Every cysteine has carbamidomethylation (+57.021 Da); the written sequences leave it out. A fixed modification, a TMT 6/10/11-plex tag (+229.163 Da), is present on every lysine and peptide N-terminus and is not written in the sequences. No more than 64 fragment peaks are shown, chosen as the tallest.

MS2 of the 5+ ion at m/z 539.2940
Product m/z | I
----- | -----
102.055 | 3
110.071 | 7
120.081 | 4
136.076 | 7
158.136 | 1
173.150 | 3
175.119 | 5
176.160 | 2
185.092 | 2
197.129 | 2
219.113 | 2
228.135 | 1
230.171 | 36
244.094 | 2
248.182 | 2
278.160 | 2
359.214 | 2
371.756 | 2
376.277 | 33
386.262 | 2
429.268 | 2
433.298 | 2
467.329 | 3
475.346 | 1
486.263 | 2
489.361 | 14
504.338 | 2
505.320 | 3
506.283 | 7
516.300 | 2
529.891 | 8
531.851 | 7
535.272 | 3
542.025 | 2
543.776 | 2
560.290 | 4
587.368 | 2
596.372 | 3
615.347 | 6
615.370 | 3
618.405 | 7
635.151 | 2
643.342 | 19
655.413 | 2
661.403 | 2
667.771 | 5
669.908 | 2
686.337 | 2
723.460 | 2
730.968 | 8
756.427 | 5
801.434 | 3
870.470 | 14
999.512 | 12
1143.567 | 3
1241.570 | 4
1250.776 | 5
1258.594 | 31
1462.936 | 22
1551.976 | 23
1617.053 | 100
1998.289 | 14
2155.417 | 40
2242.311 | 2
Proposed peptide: EFHLNESGDPSSKSTEIK 99%
Monoisotopic mass: 2691.4324 Da | Share of listed intensity explained: 40% | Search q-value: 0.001 | Protein match: Protein SET (SET, Q01105) | Organism: Homo sapiens | Precursor neutral mass: 2691.434 Da | Order not fixed by the main ion series: P10-S11, S12-T15
Annotated peaks: 230.171 -> tag ion | 376.277 -> y1 | 1258.594 -> b9 | 643.342 -> b3 | 489.361 -> y2 | 870.470 -> b5 | 999.512 -> b6 | 110.071 -> Imm-H | 506.283 -> b2 | 618.405 -> y3 | 615.347 -> a3 | 1250.776 -> y7 | 756.427 -> b4 | 120.081 -> Imm-F | 1241.570 -> b9-NH3 | 102.055 -> Imm-E | 1143.567 -> b8 | 359.214 -> b1 | 543.776 -> b7++

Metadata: The biological source of the sample is Homo sapiens. Sample conditions: strain: iPSC line with NKX2-1 GFP and SFTPC tdTomato reporters; material: iPSC-derived alveolar epithelial type 2 cells; genotype: doxycycline-inducible KRAS G12D in AAVS1; extract: whole proteome; tmt mix: doxycycline vs vehicle. Protein cleavage by trypsin. The data come from Q Exactive HF-X. Note that fragments of known charge are reported as if singly charged.